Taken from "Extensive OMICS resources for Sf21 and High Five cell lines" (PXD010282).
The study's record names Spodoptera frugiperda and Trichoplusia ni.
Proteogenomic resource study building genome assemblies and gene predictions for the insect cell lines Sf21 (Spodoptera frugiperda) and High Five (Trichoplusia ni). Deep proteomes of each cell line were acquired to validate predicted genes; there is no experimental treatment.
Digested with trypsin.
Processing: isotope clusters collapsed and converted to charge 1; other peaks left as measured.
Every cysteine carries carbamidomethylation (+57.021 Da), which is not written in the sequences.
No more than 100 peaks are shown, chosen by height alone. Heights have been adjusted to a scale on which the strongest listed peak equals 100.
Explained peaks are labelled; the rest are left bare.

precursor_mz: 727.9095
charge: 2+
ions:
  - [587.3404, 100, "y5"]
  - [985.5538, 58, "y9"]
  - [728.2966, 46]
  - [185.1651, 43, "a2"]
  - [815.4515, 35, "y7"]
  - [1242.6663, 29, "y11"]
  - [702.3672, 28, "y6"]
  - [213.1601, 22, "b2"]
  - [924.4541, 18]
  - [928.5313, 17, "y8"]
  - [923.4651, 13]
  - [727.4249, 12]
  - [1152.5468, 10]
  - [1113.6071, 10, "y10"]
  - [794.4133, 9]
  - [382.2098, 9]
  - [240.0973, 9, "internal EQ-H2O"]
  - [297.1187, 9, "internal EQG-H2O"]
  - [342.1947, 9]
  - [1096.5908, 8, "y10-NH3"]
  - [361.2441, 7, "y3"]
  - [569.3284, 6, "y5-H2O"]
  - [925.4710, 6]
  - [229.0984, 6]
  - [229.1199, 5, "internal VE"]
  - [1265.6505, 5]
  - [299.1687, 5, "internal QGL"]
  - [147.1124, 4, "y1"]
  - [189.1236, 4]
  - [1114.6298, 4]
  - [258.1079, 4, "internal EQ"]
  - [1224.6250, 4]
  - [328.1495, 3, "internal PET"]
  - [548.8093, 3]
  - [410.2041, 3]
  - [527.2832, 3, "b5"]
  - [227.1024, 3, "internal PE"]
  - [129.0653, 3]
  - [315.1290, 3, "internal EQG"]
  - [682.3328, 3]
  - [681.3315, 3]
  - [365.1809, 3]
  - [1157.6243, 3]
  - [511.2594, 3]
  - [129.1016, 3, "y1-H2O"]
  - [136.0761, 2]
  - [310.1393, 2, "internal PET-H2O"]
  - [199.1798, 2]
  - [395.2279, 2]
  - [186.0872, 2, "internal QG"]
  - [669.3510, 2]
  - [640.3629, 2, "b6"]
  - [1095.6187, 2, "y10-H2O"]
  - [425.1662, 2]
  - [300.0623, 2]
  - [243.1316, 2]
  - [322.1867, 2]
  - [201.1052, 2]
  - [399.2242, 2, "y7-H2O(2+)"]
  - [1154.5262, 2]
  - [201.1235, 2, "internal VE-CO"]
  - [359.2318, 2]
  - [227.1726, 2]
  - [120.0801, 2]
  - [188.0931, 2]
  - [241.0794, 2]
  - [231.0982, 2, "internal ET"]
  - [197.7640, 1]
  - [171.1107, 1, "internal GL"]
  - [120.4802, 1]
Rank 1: LVEQGLLDPETLK
Probability correct: 0.99
Elemental formula: C65H111N15O22; Precursor error: +1.1 ppm; Bond coverage: 9 of 12